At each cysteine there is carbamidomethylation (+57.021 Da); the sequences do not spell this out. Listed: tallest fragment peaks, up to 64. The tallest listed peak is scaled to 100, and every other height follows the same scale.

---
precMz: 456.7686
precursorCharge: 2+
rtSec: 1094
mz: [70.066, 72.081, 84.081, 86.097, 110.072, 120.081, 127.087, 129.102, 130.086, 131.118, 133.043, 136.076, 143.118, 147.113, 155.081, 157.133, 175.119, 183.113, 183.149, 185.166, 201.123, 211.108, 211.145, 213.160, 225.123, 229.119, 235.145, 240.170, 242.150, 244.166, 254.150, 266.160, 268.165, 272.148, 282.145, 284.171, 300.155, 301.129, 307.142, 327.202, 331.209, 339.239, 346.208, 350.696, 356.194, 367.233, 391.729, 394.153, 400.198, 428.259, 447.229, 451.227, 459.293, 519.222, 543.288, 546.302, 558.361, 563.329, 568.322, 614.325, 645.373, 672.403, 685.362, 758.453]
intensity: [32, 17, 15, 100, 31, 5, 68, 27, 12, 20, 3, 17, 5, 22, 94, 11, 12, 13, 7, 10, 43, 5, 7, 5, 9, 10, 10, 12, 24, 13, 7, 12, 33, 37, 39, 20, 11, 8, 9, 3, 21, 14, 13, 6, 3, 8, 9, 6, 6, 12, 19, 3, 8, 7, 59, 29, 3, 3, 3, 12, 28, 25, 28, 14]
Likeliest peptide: GPLVVYHK
Est. probability: 99%
Calculated monoisotopic mass: 911.5229 Da | Error: -0.3 ppm | Backbone bonds with an ion: 7 of 7 | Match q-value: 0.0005
What each peak is:
- 70.066: immonium P
- 72.081: immonium V
- 84.081: immonium K-NH3
- 86.097: immonium L/I
- 110.072: immonium H
- 127.087: a2
- 129.102: y1-H2O
- 130.086: y1-NH3
- 136.076: immonium Y
- 147.113: y1
- 155.081: b2
- 183.149: internal PL-CO
- 185.166: internal LV-CO
- 211.145: internal PL
- 213.160: internal LV
- 240.170: a3
- 266.160: y2-H2O
- 268.165: b3
- 284.171: y2
- 301.129: internal YH
- 339.239: a4
- 367.233: b4
- 400.198: internal VYH
- 428.259: y7^2+
- 447.229: y3
- 546.302: y4
- 645.373: y5
- 758.453: y6

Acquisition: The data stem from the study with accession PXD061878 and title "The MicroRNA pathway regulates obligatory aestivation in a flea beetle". Sample: Psylliodes chrysocephalus. Sample details: material: whole body, adult females (pool of 4). The sample was digested using trypsin. Acquisition details: instrument Q Exactive, fragmentation HCD.